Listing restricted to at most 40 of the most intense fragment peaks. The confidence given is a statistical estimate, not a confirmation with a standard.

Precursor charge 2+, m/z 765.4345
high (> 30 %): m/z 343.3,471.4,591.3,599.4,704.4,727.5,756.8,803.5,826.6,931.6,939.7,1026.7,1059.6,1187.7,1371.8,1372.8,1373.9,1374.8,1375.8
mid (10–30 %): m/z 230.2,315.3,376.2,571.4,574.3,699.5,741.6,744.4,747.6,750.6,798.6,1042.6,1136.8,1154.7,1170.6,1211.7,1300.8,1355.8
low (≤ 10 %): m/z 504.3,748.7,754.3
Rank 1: [TMT6plex]-LQQQVLSQGSGR
Assignment confidence: 0.99
Also possible: none close
Molecular formula: C61[13C]4H113N20[15N]O21
Calculated monoisotopic mass: 1528.8524 Da
Precursor error: +1.3 ppm
Matched intensity: 74%
Backbone bonds with an ion: 10 of 11
Protein: Homeobox protein SIX6 (SIX6, O95475)
Species: Homo sapiens
Measured neutral mass: 1528.854 Da
Fragment matches:
315.3 → a1
343.3 → b1
376.2 → y4
471.4 → b2
504.3 → y5
571.4 → a3
574.3 → y6-NH3
591.3 → y6
599.4 → b3
699.5 → a4
704.4 → y7
727.5 → b4
756.8 → precursor-H2O++
798.6 → a5
803.5 → y8
826.6 → b5
931.6 → y9
939.7 → b6
1026.7 → b7
1042.6 → y10-NH3
1059.6 → y10
1136.8 → b8-H2O
1154.7 → b8
1170.6 → y11-NH3
1187.7 → y11
1211.7 → b9
1355.8 → b11

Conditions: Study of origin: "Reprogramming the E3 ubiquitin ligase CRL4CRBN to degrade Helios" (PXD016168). The sample under study is from Homo sapiens. Recorded for this sample: run type: fraction series; strain: Jurkat; material: cells; health: T-cell acute lymphoblastic leukemia cell line; time: 4 hours; tmt channels: vehicle (DMSO) x3, ALV1 1 µM, ALV2 1 µM; fraction: 11. Proteolytic enzyme: trypsin. The mass spectrometer used was Orbitrap Fusion Lumos, with CID as the fragmentation method. Fragment m/z values are accurate only to about 0.5.